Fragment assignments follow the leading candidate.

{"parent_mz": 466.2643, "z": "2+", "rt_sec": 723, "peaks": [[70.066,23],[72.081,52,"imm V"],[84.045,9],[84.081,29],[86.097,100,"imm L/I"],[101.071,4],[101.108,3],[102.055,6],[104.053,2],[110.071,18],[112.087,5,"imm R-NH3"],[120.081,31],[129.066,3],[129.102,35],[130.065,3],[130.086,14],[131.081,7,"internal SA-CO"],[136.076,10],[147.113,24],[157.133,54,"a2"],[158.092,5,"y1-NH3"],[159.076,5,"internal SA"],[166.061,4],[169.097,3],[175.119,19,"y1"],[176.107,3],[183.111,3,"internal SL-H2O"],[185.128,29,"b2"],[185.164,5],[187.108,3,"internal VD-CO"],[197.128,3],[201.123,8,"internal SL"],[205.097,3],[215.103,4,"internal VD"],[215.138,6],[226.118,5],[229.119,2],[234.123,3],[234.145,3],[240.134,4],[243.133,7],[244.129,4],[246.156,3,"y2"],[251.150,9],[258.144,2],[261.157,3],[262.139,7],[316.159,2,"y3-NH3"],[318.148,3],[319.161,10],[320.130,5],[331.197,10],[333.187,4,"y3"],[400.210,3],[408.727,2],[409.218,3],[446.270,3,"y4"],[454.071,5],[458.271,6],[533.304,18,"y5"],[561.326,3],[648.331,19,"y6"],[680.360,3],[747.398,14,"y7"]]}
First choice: ALVDSLSAR (confidence 99%)
Mods: none
Molecular formula: C39H70N12O14
Error: +0.6 ppm
Protein match: Nicotinate phosphoribosyltransferase (Naprt, Q8CC86)
Residues: 527-535
Protein's organism: Mus musculus

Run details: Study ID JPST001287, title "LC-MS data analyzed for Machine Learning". The sample material stems from Mus musculus. Method study using machine learning to classify true peptide chromatographic peaks versus noise in LC-MS/MS data. Tryptic digests of a single mouse liver were analysed unlabelled for algorithm training and evaluation, and as a 1:1 mixture of light and heavy dimethyl-labelled peptides for a quantitative test. The sample: strain: C57BL/6; material: liver; health: healthy adult male; extract: tryptic and Lys-C peptides. The digesting enzyme was trypsin. Tandem mass spectra were obtained on Q Exactive.